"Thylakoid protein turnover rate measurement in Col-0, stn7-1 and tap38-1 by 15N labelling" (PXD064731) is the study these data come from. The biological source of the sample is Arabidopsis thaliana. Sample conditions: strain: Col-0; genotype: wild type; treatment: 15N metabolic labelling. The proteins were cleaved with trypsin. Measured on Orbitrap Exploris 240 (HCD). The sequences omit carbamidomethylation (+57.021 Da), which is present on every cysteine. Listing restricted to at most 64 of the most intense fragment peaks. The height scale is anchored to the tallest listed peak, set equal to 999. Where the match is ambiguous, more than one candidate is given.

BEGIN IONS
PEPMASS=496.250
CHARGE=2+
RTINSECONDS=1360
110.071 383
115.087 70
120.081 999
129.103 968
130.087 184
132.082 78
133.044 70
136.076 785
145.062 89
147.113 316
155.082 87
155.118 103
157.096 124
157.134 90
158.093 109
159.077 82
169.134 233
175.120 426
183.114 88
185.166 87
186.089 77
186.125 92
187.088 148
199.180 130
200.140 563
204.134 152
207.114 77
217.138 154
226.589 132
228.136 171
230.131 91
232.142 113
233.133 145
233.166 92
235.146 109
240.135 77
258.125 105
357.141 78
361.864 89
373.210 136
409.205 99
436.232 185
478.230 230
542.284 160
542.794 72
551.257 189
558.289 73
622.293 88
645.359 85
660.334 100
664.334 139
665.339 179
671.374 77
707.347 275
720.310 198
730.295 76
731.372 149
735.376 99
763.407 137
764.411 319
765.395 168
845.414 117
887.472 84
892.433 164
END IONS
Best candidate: VGQGVN(deam)GFGR
How sure: 99%
Modified residues: deamidation on N6 | Theoretical neutral mass: 990.4883 Da | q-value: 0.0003 | Precursor neutral mass: 990.485 Da
Fragment matches: 175.120 is y1, 232.142 is y2, 436.232 is y4, 551.257 is y5, 707.347 is y7, 892.433 is y9, 157.096 is b2, 158.093 is y1-17, 129.103 is a2, 120.081 is imm(F)